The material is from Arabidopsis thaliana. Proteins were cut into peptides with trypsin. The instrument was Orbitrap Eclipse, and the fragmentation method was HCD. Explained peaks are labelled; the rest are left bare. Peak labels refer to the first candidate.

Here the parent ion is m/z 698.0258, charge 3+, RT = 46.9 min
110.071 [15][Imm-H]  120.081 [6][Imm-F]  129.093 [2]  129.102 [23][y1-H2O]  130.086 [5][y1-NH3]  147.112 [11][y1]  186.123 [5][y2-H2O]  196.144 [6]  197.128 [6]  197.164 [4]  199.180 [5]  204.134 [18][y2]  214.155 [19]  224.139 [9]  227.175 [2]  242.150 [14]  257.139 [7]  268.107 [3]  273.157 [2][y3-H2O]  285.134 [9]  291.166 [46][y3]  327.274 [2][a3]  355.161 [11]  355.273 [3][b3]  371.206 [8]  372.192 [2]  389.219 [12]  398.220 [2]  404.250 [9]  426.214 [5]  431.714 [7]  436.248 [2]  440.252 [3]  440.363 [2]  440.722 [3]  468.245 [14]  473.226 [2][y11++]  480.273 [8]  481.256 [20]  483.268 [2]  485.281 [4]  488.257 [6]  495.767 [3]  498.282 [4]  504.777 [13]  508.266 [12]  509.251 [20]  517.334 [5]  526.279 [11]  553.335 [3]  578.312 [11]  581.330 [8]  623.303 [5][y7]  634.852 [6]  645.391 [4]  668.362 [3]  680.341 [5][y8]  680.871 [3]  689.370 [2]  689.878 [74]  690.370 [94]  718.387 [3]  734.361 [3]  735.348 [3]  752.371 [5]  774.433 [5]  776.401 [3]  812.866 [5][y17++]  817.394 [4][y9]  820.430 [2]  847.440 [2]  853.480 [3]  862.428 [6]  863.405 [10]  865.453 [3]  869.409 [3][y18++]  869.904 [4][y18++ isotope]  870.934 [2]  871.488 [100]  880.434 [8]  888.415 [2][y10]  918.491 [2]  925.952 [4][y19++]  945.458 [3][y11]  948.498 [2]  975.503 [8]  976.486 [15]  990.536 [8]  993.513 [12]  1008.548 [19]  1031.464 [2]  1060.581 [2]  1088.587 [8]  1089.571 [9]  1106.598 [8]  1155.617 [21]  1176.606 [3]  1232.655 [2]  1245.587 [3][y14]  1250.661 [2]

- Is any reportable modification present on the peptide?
  No modifications to list.

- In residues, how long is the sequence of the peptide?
  It contains 21 residues.

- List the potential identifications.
  KIIIDTYGGWGAHGGGAFSGK [99%]
Apparently also in the isolation window: QLFHPEQLISGK (2+, m/z 698.88): 242.150 -> b2, 389.219 -> b3, 404.250 -> y4, 517.334 -> y5, 526.279 -> b4, 645.391 -> y6, 752.371 -> b6, 774.433 -> y7, 871.488 -> y8, 880.434 -> b7, 993.513 -> b8, 1008.548 -> y9, 1106.598 -> b9, 1155.617 -> y10, 1250.661 -> b11